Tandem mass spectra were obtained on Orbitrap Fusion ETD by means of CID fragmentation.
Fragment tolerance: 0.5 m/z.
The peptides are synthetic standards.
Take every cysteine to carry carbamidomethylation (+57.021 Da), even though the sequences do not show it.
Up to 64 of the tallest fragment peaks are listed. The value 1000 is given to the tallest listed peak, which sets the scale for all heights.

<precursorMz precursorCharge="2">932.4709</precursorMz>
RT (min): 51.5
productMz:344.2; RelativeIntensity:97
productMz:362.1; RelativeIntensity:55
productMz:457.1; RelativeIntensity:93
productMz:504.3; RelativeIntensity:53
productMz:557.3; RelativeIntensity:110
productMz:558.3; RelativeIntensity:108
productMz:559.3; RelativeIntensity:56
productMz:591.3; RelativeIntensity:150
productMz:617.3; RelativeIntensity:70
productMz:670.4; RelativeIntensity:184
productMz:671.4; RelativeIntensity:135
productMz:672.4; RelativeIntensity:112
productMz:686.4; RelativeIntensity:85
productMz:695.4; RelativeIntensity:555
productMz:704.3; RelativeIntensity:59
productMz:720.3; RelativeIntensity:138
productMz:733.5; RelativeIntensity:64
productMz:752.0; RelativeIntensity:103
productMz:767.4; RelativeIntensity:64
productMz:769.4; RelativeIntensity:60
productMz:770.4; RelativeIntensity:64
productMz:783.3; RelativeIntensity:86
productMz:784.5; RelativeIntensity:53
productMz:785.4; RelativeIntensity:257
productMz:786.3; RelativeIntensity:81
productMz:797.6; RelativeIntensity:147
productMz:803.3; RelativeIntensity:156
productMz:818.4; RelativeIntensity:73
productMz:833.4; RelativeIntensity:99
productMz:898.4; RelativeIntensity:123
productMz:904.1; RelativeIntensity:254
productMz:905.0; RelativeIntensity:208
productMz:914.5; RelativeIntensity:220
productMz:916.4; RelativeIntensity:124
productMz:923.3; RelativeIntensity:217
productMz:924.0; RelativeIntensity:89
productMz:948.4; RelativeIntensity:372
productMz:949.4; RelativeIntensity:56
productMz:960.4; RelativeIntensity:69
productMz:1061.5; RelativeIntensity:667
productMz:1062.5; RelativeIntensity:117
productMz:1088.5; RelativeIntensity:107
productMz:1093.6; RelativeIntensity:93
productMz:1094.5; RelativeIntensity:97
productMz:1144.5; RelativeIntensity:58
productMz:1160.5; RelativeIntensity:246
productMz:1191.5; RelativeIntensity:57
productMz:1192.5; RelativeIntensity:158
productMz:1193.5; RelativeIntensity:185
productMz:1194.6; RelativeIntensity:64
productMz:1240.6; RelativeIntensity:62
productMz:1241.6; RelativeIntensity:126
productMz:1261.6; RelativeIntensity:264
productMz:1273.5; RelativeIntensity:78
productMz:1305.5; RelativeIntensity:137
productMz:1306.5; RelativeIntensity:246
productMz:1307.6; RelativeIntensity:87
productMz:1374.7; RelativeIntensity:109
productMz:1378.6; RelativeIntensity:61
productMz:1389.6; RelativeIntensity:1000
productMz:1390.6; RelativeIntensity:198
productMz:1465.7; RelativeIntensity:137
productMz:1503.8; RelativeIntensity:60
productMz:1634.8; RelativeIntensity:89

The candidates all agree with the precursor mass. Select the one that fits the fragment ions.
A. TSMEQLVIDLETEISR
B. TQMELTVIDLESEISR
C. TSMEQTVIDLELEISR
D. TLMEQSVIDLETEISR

Selected: B, TQMELTVIDLESEISR. b and y ions that find a matching peak: 1 for A, 18 for B, 2 for C and 4 for D.

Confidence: confident
Fragment annotation: 504.3 y4; 591.3 y5; 720.3 y6; 833.4 y7; 948.4 y8; 1061.5 y9; 1160.5 y10; 1261.6 y11; 1374.7 y12; 1503.8 y13; 1634.8 y14; 818.4 y14²⁺; 704.3 b6; 803.3 b7; 916.4 b8; 1144.5 b10; 1273.5 b11; 344.2 b3-NH3; 686.4 b6-H2O; 785.4 b7-H2O; 898.4 b8-H2O; 923.3 precursor-H2O²⁺; 949.4 y8+i; 1062.5 y9+i